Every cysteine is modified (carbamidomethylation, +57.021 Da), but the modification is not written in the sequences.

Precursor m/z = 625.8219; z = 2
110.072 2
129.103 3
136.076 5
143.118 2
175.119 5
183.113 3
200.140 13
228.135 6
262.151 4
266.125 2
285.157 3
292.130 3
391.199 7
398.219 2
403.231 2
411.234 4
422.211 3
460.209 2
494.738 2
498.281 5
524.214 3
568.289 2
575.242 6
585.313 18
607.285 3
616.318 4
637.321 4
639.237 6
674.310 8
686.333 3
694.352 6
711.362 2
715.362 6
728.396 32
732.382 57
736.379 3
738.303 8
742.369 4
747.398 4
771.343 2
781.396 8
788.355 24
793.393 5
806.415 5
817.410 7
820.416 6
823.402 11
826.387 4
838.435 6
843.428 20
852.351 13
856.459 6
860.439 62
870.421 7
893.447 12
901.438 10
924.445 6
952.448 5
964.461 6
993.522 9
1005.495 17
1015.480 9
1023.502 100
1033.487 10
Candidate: NLYQFSSHVR
Reliability: 99%
Lower-ranked matches: none close
Elemental formula: C56H83N17O16; Calculated monoisotopic mass: 1249.6204 Da; Error: +7.1 ppm; Share of listed intensity explained: 50%; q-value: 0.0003; Protein: Exportin 7, putative (BN1205_053090, B9PYV2); Location: 1134-1143; Species: Toxoplasma gondii; Measured neutral mass: 1249.629 Da
Marked peaks:
| m/z | ion |
|---|---|
| 1023.50 | y8 |
| 860.44 | y7 |
| 732.38 | y6 |
| 585.31 | y5 |
| 1005.50 | y8-H2O |
| 200.14 | a2 |
| 391.20 | b3 |
| 228.14 | b2 |
| 715.36 | y6-NH3 |
| 175.12 | y1 |
| 498.28 | y4 |
| 136.08 | immonium Y |
| 422.21 | y7-NH3 2+ |
| 292.13 | int. YQ |
| 110.07 | immonium H |
| 568.29 | y5-NH3 |

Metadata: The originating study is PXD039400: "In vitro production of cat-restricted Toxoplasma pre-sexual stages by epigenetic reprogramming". The study's record names Homo sapiens and Toxoplasma gondii RH. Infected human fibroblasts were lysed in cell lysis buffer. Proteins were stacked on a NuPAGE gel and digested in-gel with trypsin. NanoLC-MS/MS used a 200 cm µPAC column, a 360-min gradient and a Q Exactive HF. The sample: strain: RH AP2XII-1 mAID / AP2XI-2 mAID; material: infected human foreskin fibroblast cells; genotype: AP2XII-1 and AP2XI-2 conditional double knockdown (auxin-inducible degron); treatment: indole-3-acetic acid (AP2 depletion); time: 48 h; medium: DMEM with 10% fetal bovine serum. The protease used was trypsin. Instrument of acquisition: Q Exactive HF.